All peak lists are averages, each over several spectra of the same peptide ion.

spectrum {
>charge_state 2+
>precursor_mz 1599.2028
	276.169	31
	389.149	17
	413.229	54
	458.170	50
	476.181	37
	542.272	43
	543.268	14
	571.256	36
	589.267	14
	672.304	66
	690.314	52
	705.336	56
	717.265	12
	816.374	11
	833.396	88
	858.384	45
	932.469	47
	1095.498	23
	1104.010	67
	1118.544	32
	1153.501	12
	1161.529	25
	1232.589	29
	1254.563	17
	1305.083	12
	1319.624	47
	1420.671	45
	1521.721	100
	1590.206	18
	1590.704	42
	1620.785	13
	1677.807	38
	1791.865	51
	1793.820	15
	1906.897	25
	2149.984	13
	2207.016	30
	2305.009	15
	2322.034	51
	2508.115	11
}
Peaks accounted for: y12+ (1521.721) | y6+ (833.396) | y19++ (1104.010) | b6-H2O+ (672.304) | y5+ (705.336) | y3+ (413.229) | b6+ (690.314) | y20+ (2322.034) | y15+ (1791.865) | b4-H2O+ (458.170) | y10+ (1319.624) | y7+ (932.469) | y11+ (1420.671) | b7-H2O+ (858.384) | y4+ (542.272) | precursor-NH3++ (1590.704) | y14+ (1677.807) | b4+ (476.181) | b5-H2O+ (571.256) | y8+ (1118.544) | y2+ (276.169) | y19+ (2207.016) | y9+ (1232.589) | y20++ (1161.529) | y16+ (1906.897) | y19-NH3++ (1095.498) | precursor-H2O++ (1590.206) | y21++ (1254.563) | b3+ (389.149) | y20-NH3+ (2305.009) | y4+ M+1 (543.268) | b5+ (589.267) | y18+ (2149.984) | y13+ (1620.785) | y22++ (1305.083) | y6-NH3+ (816.374) | y21+ (2508.115)
Peptide matches:
- Q(pyro)NYSLTWN(deam)GGWDNGVTTSNWVQYEHTR (confidence 0.99)
Modified residues: cyclisation to pyroglutamate on Q1 and deamidation on N8; Chemical formula: C142H193N39O47; Calculated monoisotopic mass: 3196.3911 Da; Share of listed intensity explained: 97%

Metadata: The sample under study is from Escherichia coli. How were the ions fragmented? By HCD.